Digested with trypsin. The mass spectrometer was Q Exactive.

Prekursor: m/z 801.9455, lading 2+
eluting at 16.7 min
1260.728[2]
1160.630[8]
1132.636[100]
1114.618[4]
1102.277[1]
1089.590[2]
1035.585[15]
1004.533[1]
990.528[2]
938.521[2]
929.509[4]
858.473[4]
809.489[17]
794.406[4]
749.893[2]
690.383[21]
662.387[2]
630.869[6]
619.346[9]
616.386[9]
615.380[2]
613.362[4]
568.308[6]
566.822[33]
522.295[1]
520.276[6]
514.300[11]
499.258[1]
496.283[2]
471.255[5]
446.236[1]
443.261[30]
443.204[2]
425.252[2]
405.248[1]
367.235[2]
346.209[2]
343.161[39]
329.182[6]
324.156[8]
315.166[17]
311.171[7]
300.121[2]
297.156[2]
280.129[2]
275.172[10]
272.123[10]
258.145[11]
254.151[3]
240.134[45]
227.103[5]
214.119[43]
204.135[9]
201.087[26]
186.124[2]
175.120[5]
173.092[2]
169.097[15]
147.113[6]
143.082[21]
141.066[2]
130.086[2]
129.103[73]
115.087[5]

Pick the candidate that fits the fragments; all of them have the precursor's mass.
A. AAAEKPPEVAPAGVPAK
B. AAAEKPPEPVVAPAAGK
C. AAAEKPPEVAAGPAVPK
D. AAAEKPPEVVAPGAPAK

B. Matched ions (b and y): 15 for A, 24 for B, 15 for C and 17 for D.

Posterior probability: 99%
Annotation:
mz,ion
115.087,a2
129.103,y1-18
130.086,y1-17
143.082,b2
147.113,y1
169.097,internal-AP
173.092,internal-AE-28
186.124,a3
201.087,internal-AE
204.135,y2
214.119,b3
227.103,internal-PE
240.134,internal-APA
258.145,y3-17
272.123,internal-AAE
275.172,y3
297.156,internal-PAAG
311.171,internal-APAA
315.166,a4
324.156,internal-PPE
329.182,y4-17
343.161,b4
346.209,y4
367.235,internal-PVVA
405.248,y9^2+
443.261,y5
446.236,b9^2+
471.255,b5
514.300,y6
520.276,internal-PPEPV
522.295,internal-PEPVV
566.822,y12^2+
568.308,b6
613.362,y7
619.346,internal-PPEPVV
630.869,y13^2+
794.406,b8
809.489,y9
990.528,b10
1035.585,y11
1089.590,b11
1114.618,y12-18
1132.636,y12
1160.630,b12
1260.728,y13